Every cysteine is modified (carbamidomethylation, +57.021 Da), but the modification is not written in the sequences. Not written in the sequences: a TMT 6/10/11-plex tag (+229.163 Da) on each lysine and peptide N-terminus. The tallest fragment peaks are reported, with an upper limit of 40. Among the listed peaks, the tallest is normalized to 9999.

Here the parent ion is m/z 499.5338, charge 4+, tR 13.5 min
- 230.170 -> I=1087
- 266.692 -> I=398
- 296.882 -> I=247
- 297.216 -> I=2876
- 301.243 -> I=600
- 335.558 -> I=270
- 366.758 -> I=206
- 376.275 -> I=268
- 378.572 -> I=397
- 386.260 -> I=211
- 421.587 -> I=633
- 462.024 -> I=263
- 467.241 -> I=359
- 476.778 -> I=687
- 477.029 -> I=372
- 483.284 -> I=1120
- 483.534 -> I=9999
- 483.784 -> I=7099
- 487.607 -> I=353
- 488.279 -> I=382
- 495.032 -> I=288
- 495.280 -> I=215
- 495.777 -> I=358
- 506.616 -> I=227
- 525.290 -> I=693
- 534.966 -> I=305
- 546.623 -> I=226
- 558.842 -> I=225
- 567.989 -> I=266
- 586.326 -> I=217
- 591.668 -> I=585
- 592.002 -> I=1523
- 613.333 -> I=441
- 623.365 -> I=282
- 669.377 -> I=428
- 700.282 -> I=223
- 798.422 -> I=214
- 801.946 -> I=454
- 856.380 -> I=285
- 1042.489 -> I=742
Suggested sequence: VGM[Oxidation]AEEEDKRK
Confidence in the match: 0.99
Runners-up: none in contention
Theoretical neutral mass: 1994.1075 Da
Error: -0.7 ppm
Matched intensity: 74%
Cleavages seen: 8 of 10
Order not shown by the fragments: V1-G2, A4-E5
Ions assigned: 230.170: cleaved tag, 266.692: y2++, 297.216: y3+++, 301.243: a1, 335.558: y4+++, 376.275: y1, 378.572: y5+++, 386.260: b2, 421.587: y6+++, 483.534: precursor-CH4SO++++, 483.784: precursor-CH4SO++++ iso1, 488.279: y8+++, 495.032: precursor-H2O++++, 495.280: precursor-NH3++++, 558.842: y5-NH3++, 586.326: b4-H2O, 623.365: y6-NH3++, 669.377: b5-CH4SO, 798.422: b6-CH4SO, 1042.489: b8-CH4SO

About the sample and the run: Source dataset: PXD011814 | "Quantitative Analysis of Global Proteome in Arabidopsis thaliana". Sample species: Arabidopsis thaliana. Recorded for this sample: material: seedling. The proteins were cleaved with trypsin. MS instrument: Q Exactive | fragmentation: HCD.